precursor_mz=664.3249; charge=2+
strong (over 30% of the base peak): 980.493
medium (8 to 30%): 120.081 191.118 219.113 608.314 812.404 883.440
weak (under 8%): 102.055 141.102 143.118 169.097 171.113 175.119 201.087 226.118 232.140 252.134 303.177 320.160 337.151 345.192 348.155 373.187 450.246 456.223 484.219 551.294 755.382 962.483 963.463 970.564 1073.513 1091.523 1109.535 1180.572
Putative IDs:
1. FAEPAGFGTFAGR [99%]
PTMs: none
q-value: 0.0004
Ions assigned: 102.055 is immonium E, 120.081 is immonium F, 141.102 is int(PA-CO), 169.097 is int(PA), 175.119 is y1, 191.118 is a2, 201.087 is int(AE), 219.113 is b2, 226.118 is int(PAG), 232.140 is y2, 303.177 is y3, 320.160 is a3, 348.155 is b3, 373.187 is int(PAGF), 450.246 is y4, 551.294 is y5, 608.314 is y6, 755.382 is y7, 812.404 is y8, 883.440 is y9, 962.483 is y10-H2O, 963.463 is y10-NH3, 980.493 is y10, 1091.523 is y11-H2O, 1109.535 is y11, 1180.572 is y12

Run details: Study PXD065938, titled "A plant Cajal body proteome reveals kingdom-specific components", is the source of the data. The sample was sourced from Nicotiana benthamiana. Recorded for this sample: material: leaf nuclear fractions and isolated Cajal bodies; extract: fluorescence-activated sorted nuclei and particles, crosslink reversed; method: label-free, Orbitrap Exploris 480, top20 HCD; pooled peak list. Digest: trypsin. The software merged each recognised isotope cluster into one peak at charge 1.